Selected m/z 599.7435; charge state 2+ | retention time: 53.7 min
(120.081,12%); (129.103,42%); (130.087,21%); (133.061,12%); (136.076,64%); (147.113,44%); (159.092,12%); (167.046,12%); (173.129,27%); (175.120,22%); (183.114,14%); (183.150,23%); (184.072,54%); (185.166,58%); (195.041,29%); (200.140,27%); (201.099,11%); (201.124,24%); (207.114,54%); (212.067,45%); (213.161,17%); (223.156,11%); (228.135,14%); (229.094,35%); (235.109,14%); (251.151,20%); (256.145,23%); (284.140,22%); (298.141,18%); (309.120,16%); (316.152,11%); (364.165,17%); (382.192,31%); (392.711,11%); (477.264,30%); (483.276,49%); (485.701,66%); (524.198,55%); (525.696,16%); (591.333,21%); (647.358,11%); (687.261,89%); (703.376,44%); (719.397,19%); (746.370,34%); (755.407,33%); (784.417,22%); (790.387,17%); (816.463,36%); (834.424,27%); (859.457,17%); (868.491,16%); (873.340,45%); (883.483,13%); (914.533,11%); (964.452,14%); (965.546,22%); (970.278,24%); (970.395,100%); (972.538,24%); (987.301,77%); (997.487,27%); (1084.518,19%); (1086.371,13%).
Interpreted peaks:
129.103	y1-H2O
130.087	y1-NH3
136.076	Y immonium
147.113	y1
159.092	W immonium
201.099	a2
212.067	b2-NH3
229.094	b2
309.120	b3-NH3
364.165	y3
485.701	y7^2+
524.198	y4
687.261	y5
873.340	y6
970.395	y7
Top candidate: NNPWYC(cam)GC(cam)K, high, 99%
Modified residues: carbamidomethylation on C6 and carbamidomethylation on C8; Chemical formula: C51H71N15O15S2; Error: +2.4 ppm; Share of listed intensity explained: 36%; Species: Homo sapiens; Order taken from the database: G7-C8

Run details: Taxon: Homo sapiens. Experimental condition: strain: A375 melanoma cell line; material: cells; extract: streptavidin enrichment of biotinylated proteins. The peptides result from digestion with trypsin. Tandem mass spectra were obtained on Q Exactive by means of HCD fragmentation.